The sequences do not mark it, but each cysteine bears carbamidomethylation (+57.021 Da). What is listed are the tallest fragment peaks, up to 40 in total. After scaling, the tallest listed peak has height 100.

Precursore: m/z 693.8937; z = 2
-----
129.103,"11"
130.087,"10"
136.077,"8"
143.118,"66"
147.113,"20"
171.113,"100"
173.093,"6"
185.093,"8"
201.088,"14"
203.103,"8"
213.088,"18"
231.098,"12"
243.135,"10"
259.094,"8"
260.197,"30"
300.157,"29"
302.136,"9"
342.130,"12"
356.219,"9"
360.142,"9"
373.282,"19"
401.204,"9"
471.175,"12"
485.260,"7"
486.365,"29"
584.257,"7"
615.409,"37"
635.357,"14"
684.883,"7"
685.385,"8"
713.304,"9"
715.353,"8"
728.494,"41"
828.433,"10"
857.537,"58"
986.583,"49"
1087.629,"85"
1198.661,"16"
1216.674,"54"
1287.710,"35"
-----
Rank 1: VAETEELELLLK
Conf.: 99%
Chemical formula: C62H107N13O22 | Calculated mass: 1385.7654 Da | Error: +5.4 ppm | Intensity explained: 93% | Cleavages seen: 11 of 11 | Organism: Homo sapiens | Order taken from the database: none
Peak identities:
ion	m/z
b2	171.113
y9	1087.629
a2	143.118
y7	857.537
y10	1216.674
y8	986.583
y6	728.494
y5	615.409
y11	1287.710
y2	260.197
b3	300.157
y4	486.365
y1	147.113
y3	373.282
int ET-H2O	213.088
y10-H2O	1198.661
int AE	201.088
y11-H2O²⁺	635.357
int ETE-H2O	342.130
int ET	231.098
y1-H2O	129.103
y1-NH3	130.087
int EL	243.135
int AET	302.136
int LEL	356.219
int ETE	360.142
b4	401.204
int EE	259.094
int ET-CO	203.103
parent-NH3²⁺	685.385
parent-H2O²⁺	684.883
int ELEL	485.260
int AE-CO	173.093

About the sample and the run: Sample origin: Homo sapiens. For these spectra the fragmentation method was HCD.